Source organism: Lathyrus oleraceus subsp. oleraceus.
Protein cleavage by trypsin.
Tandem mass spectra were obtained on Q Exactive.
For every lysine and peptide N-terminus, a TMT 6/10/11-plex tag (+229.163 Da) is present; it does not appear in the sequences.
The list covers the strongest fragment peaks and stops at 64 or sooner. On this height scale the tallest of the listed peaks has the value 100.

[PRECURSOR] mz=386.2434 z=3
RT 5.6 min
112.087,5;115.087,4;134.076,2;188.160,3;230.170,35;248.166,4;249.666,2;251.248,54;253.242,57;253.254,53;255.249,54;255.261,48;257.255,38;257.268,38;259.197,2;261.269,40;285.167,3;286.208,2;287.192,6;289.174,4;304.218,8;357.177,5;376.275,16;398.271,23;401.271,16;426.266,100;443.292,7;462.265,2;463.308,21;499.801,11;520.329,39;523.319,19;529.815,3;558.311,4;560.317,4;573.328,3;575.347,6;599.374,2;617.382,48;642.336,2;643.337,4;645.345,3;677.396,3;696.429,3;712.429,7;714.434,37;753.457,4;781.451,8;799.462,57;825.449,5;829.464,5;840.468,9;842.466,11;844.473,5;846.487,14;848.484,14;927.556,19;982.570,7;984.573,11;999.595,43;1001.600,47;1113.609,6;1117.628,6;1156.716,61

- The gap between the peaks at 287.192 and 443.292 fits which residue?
  That is a gap of 156.100, so it matches arginine (R) (residue mass 156.101).

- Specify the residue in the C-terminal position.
  Lysine (K).

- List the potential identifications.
  GRPPGSK (probable)

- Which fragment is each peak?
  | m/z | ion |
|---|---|
| 112.087 | immonium R-NH3 |
| 230.170 | tag ion |
| 259.197 | a1 |
| 287.192 | b1 |
| 376.275 | y1 |
| 426.266 | b2-NH3 |
| 443.292 | b2 |
| 463.308 | y2 |
| 520.329 | y3 |
| 523.319 | b3-NH3 |
| 599.374 | y4-H2O |
| 617.382 | y4 |
| 677.396 | b5-NH3 |
| 696.429 | y5-H2O |
| 714.434 | y5 |
| 753.457 | a6 |
| 781.451 | b6 |
| 1156.716 | prec |

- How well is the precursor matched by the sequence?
  Error in ppm: -4.0 (calculated m/z 386.2449).

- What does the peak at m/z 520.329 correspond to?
  That peak, m/z 520.329, is y3: the last 3 residues (GSK), charge 1+.

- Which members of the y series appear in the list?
  y1, y2, y3, y4 and y5.

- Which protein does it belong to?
  H15 domain-containing protein (KIW84_010831, A0A9D5BEG9, Pisum sativum), residues 204 to 210 (shared; other genes: 8).